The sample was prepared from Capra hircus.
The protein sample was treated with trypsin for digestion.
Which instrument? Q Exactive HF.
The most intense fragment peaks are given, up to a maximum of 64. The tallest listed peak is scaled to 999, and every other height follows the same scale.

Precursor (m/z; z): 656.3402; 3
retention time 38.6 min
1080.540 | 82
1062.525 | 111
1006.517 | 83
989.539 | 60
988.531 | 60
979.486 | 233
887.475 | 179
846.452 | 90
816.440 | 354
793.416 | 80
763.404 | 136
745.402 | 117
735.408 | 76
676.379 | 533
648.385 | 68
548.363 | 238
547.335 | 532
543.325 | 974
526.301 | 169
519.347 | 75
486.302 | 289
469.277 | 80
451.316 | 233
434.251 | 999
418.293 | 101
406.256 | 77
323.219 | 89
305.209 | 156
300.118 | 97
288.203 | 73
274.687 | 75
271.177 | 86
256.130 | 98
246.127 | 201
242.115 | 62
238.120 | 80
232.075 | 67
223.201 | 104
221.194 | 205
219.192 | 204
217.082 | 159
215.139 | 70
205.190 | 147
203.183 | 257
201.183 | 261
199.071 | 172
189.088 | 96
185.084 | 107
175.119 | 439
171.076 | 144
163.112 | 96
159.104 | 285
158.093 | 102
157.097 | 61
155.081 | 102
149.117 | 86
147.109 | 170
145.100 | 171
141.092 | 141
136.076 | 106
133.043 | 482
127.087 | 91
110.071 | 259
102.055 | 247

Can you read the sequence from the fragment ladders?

A precursor at m/z 656.3402 with charge 3+ means a neutral mass of 1965.999 Da.

y series (read from the C-terminus; start 19.018, water plus a proton):
y1 175.119: +156.101 = R
y2 288.203: +113.084 = L/I
y4 486.302: +198.099 = a gap consistent with P + T
y5 543.325: +57.023 = G
y7 816.440: +273.115 = a gap consistent with C(+57.02) + L/I, or S + W
y8 887.475: +71.035 = A
y9 988.531: +101.056 = T
From the final y ion to the whole peptide (MH+): 978.48 = a gap, left open

Start at 1.007 (a proton) and follow the b series from the N-terminus:
b1 434.251: +433.244 = E with the terminal +304.21
b2 547.335: +113.084 = L/I
b3 676.379: +129.044 = E
b4 763.404: +87.025 = S
b6 979.486: +216.082 = a gap consistent with D + T, or E + S
b7 1080.540: +101.054 = T

Together the steps give [+304.2054]-ELES[216.082]TA[273.115]G[198.099]LR, with each open stretch written as its mass. Leu and Ile weigh the same, so both are written L.

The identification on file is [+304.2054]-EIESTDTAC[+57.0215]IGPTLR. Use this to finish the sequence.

Gap 216.082 -> TD (216.075)
Gap 273.115 -> C[+57.0215]I (273.115)
Gap 198.099 -> PT (198.100)
Total: 1965.998 Da calculated, 1965.999 Da from the precursor.

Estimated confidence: 99%
Assigned peaks:
mz,ion
102.055,E immonium
127.087,int(GP-CO)
133.043,C(cam) immonium
155.081,int(GP)
158.093,y1-NH3
171.076,int(ST-H2O)
175.119,y1
189.088,int(ST)
199.071,int(ES-H2O)
215.139,int(TL)
217.082,int(ES)
232.075,int(AC[+57.0215])
238.120,int(GPT-H2O)
256.130,int(GPT)
271.177,y2-NH3
288.203,y2
406.256,a1
434.251,b1
469.277,y4-NH3
486.302,y4
519.347,a2
526.301,y5-NH3
543.325,y5
547.335,b2
648.385,a3
676.379,b3
745.402,b4-H2O
763.404,b4
816.440,y7
846.452,b5-H2O
887.475,y8
979.486,b6
988.531,y9
989.539,y9 isotope
1062.525,b7-H2O
1080.540,b7